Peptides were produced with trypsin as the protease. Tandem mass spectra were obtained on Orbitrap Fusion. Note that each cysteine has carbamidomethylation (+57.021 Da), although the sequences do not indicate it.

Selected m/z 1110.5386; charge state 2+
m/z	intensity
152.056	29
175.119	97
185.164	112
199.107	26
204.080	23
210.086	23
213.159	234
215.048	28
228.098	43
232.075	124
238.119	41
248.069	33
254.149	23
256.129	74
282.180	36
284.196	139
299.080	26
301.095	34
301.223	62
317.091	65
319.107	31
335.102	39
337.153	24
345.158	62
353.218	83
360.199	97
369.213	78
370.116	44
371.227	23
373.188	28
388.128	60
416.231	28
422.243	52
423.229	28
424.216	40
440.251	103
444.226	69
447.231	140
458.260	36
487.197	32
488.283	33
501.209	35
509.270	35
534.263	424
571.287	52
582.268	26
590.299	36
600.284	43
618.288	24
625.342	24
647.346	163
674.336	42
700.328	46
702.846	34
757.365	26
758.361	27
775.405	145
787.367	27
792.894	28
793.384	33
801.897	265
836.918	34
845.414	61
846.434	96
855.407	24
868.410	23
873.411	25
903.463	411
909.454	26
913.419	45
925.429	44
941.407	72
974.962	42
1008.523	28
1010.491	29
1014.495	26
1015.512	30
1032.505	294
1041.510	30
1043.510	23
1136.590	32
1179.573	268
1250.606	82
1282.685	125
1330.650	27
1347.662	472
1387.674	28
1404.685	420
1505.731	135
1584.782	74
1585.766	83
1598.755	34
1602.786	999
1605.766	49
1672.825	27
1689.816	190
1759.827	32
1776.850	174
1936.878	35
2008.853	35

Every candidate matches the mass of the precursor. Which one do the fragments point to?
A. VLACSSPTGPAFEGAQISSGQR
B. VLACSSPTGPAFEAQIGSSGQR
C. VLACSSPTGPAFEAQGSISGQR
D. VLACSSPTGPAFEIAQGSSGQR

Candidate A: VLACSSPTGPAFEGAQISSGQR.

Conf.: firm
What each peak is: y1+ at 175.119, y3+ at 360.199, y4+ at 447.231, y5+ at 534.263, y6+ at 647.346, y7+ at 775.405, y8+ at 846.434, y9+ at 903.463, y10+ at 1032.505, y11+ at 1179.573, y12+ at 1250.606, y13+ at 1347.662, y13++ at 674.336, y14+ at 1404.685, y14++ at 702.846, y15+ at 1505.731, y16+ at 1602.786, y16++ at 801.897, y17+ at 1689.816, y17++ at 845.414, y18+ at 1776.850, y19+ at 1936.878, b2+ at 213.159, b3+ at 284.196, b4+ at 444.226, b6+ at 618.288, b9+ at 873.411, b11+ at 1041.510, y10-H2O+ at 1014.495, y16-H2O+ at 1584.782, y16-NH3+ at 1585.766, y16-H2O++ at 792.894, y16-NH3++ at 793.384, y18-NH3+ at 1759.827, b6-H2O+ at 600.284, b9-H2O+ at 855.407, a2+ at 185.164, a4+ at 416.231, a6+ at 590.299, int PT at 199.107, int AC-CO at 204.080, int AC at 232.075, int PTG-H2O at 238.119, int CS at 248.069, int PTG at 256.129, int ACS-H2O at 301.095, int CSS-H2O at 317.091, int ACS at 319.107, int CSS at 335.102, int LAC at 345.158, int GPAF at 373.188, int PTGPA at 424.216, int PTGPAF at 571.287